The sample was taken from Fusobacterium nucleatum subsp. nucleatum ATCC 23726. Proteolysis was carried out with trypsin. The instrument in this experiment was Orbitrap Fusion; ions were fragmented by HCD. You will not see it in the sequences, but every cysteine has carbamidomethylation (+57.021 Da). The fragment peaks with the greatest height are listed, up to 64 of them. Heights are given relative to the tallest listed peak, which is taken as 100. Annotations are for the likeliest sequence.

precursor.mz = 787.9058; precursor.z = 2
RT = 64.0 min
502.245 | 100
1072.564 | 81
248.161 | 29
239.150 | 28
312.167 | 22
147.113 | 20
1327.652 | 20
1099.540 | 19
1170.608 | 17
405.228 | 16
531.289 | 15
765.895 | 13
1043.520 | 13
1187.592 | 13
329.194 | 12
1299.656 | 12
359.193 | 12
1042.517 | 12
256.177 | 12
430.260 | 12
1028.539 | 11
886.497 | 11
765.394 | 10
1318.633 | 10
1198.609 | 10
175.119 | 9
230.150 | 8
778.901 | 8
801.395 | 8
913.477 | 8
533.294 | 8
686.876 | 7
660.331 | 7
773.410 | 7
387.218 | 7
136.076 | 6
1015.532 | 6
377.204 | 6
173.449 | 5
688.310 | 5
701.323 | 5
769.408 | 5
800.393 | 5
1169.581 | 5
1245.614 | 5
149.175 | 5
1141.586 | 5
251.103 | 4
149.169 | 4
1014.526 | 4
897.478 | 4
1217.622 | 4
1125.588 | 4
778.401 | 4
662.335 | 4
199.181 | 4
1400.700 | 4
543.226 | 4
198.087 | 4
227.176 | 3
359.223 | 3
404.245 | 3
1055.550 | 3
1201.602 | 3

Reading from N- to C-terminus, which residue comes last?
Residue: lysine (K).

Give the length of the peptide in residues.
14 amino acid residues.

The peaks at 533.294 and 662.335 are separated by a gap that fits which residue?
The step is 129.041; glutamate (E) has residue mass 129.043 and matches it.

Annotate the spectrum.
248.161 = y2, 147.113 = y1, 1327.652 = b12, 1099.540 = b10, 1170.608 = a11, 1043.520 = b9 isotope, 1299.656 = a12, 359.193 = y3-H2O, 1042.517 = b9, 1198.609 = b11, 230.150 = y2-H2O, 778.901 = precursor-H2O++, 913.477 = b8, 533.294 = y5, 686.876 = y12++, 377.204 = y3, 701.323 = b6, 800.393 = b7, 1014.526 = a9, 662.335 = y6

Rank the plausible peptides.
SDVENRVIEGVETK 99%

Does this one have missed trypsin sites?
Yes, 1; the enzyme did not cut after R6.

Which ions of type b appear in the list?
b6, b7, b8, b9, b10, b11 and b12.

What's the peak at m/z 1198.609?
m/z 1198.609 = b11; the first 11 residues (SDVENRVIEGV), charge 1+.